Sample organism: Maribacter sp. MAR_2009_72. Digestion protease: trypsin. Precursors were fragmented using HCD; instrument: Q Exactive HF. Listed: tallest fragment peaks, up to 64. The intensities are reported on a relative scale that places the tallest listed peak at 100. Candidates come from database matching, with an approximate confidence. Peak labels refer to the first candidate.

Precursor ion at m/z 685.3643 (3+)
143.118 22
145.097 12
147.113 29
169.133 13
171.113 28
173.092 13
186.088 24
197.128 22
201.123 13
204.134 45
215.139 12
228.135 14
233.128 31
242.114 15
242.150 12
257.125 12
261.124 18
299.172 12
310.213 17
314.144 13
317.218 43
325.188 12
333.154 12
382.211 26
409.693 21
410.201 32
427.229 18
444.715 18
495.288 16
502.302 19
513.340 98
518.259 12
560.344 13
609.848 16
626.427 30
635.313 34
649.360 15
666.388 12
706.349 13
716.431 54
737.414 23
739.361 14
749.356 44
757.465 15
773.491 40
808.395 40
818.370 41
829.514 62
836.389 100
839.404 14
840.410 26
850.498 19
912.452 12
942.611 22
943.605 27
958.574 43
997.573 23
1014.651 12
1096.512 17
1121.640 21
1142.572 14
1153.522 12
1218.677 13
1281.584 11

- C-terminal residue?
  Lysine (K).

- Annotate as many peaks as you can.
  - 147.113: y1
- 204.134: y2
- 317.218: y3
- 513.340: y5
- 626.427: y6
- 773.491: y7
- 958.574: y9
- 1121.640: y10
- 1218.677: y11
- 609.848: y11++
- 635.313: b5
- 749.356: b6
- 836.389: b7
- 1096.512: b9
- 1153.522: b10
- 1281.584: b11
- 409.693: b7-H2O++
- 808.395: a7
- 169.133: internal PV-CO
- 186.088: internal GQ
- 197.128: internal PV
- 201.123: internal LS
- 233.128: internal PY-CO
- 261.124: internal PY
- 310.213: internal LPV
- 333.154: internal GQF

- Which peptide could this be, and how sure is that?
  RLSYDNSPYGQFLPVLGK
Reliability: confident, 99%
Runners-up: none in contention
Likely also present: LGANAILGVSLAAAK, 2+, precursor 684.92. Ions: b2 171.113, b3 242.150, b5 427.229, y6 560.344, y8 716.431, y9 829.514